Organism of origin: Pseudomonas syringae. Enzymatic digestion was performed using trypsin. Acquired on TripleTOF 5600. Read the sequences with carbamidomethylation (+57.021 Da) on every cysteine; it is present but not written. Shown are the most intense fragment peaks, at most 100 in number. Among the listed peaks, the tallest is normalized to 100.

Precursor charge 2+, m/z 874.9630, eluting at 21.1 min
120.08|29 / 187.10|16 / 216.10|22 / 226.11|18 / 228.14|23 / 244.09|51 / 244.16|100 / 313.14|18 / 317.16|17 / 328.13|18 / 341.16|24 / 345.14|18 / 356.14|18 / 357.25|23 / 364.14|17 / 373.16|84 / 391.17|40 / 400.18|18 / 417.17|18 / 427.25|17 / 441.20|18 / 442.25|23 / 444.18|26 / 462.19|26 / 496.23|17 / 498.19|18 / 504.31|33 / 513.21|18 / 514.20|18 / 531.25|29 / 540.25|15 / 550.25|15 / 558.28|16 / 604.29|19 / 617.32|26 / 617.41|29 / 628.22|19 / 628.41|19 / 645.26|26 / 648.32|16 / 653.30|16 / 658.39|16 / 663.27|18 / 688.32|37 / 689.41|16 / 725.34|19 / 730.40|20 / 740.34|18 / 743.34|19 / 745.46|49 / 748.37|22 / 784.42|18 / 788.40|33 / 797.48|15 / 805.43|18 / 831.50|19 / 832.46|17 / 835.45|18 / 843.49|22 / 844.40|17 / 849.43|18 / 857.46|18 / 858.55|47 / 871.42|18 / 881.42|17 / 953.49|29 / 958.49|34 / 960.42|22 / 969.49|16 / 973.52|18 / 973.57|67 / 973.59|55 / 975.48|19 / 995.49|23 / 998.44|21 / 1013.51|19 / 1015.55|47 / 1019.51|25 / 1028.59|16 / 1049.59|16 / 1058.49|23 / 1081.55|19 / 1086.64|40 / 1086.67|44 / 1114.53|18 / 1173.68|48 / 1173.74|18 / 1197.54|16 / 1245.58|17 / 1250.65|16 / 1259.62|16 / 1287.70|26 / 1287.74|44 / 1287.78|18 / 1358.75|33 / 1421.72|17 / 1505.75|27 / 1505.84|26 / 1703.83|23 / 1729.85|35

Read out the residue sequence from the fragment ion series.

For the precursor at m/z 874.9630 in charge state 2+, the neutral mass is 1747.911 Da.

We read the y series from the C-terminus, starting from water plus a proton (19.018):
y2 244.16: +225.14 = possibly K + P (order not shown)
y3 357.25: +113.09 = L/I
y4 504.31: +147.06 = F
y5 617.41: +113.10 = L/I
y? 745.46: +128.05 = possibly Q, or A + G (order not shown)
y? 858.55: +113.09 = L/I
y? 973.57: +115.02 = D
y? 1086.64: +113.07 = L/I
y? 1173.68: +87.04 = S
y? 1287.74: +114.06 = N
y? 1505.84: +218.10 = possibly A + F (order not shown)
Beyond the last y ion, up to the whole peptide (MH+): 243.08 = possibly D + Q, or E + N (order not shown)

b fragments, read from the N-terminus, starting with one proton (1.007):
b2 244.09: +243.08 = possibly D + Q, or E + N, or G + W (order not shown)
b3 391.17: +147.08 = F
b4 462.19: +71.02 = A
b6 663.27: +201.08 = possibly N + S (order not shown)
b? 1505.75: +842.48 = a gap of unknown composition
Beyond the last b ion, up to the whole peptide (MH+, less water): 225.16 = possibly K + P (order not shown)

So far the sequence reads [243.08]FANSLDL[128.05]LFL[225.14], with masses in place of the unread parts. Each L may be isoleucine.

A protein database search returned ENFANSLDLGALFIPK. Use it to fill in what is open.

243.08 = EN (calculated 243.086)
128.05 = GA (calculated 128.059)
225.14 = PK (calculated 225.148)
The peptide's calculated mass is 1747.914 Da.

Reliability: almost certain
Explained peaks: {"y2": 244.16, "b3-H2O": 373.16, "y9": 973.57, "b2": 244.09, "y7": 745.46, "y11": 1173.68, "y8": 858.55, "y12": 1287.74, "b3": 391.17, "y10": 1086.64, "y4": 504.31, "y13": 1358.75, "imm. F": 120.08, "y5": 617.41, "b14": 1505.75, "b4-H2O": 444.18, "b4": 462.19, "b6-H2O": 645.26, "y14": 1505.84, "y3": 357.25, "a2": 216.10, "b6": 663.27, "b11-H2O": 1114.53, "b12": 1245.58}